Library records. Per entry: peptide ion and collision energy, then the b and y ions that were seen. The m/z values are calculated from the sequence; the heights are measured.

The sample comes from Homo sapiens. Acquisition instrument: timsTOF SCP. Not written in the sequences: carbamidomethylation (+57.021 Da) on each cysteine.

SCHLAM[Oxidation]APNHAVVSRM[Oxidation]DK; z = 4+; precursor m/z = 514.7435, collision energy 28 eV
(394.165; 762) [b7^2]
(461.245; 788) [y8^2]
(498.213; 430) [b4]
(568.242; 940) [b10^2]
(569.250; 404) [b5]
(586.796; 397) [y10^2]
(635.322; 1000) [y11^2]
(652.308; 781) [y5]
(653.295; 205) [b12^2]
(670.841; 318) [y12^2]
(751.377; 543) [y6]
(779.877; 576) [y14^2]
(787.323; 324) [b7]

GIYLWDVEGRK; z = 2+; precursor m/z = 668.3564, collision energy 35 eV
(334.176; 1000) [b3]
(360.235; 724) [y3]
(489.278; 452) [y4]
(588.346; 335) [y5]
(633.340; 243) [b5]
(703.373; 774) [y6]
(748.366; 352) [b6]
(889.453; 414) [y7]
(1002.537; 418) [y8]
(1165.600; 201) [y9]

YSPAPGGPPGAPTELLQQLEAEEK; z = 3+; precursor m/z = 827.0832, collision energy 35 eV
(405.198; 643) [y3]
(419.193; 716) [b4]
(476.235; 472) [y4]
(487.743; 878) [y8^2]
(516.245; 699) [b5]
(573.267; 716) [b6]
(605.278; 1000) [y5]
(630.288; 643) [b7]
(718.362; 667) [y6]
(727.341; 862) [b8]
(764.399; 707) [y13^2]
(824.394; 480) [b9]
(846.420; 643) [y7]
(876.954; 716) [y16^2]
(881.415; 333) [b10]
(952.452; 512) [b11]
(974.479; 854) [y8]
(1031.029; 797) [y20^2]
(1087.563; 651) [y9]

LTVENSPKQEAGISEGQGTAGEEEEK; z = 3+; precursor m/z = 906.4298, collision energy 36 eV
(276.155; 521) [y2]
(405.198; 729) [y3]
(443.250; 875) [b4]
(534.241; 458) [y4]
(539.238; 660) [y10^2]
(557.293; 417) [b5]
(567.749; 812) [y11^2]
(599.309; 819) [b11^2]
(627.820; 1000) [b12^2]
(632.270; 736) [y12^2]
(644.325; 486) [b6]
(663.283; 597) [y5]
(675.786; 556) [y13^2]
(684.362; 896) [b13^2]
(720.305; 750) [y6]
(727.878; 757) [b14^2]
(732.328; 583) [y14^2]
(791.342; 924) [y7]
(792.399; 965) [b15^2]
(820.910; 521) [b16^2]
(884.939; 882) [b17^2]
(892.389; 618) [y8]
(913.450; 694) [b18^2]
(924.908; 368) [y18^2]
(949.411; 319) [y9]
(999.492; 812) [b20^2]
(1077.469; 174) [y10]
(1134.491; 535) [y11]
(1221.567; 646) [b24^2]
(1263.534; 431) [y12]
(1350.566; 146) [y13]
(1367.717; 486) [b13]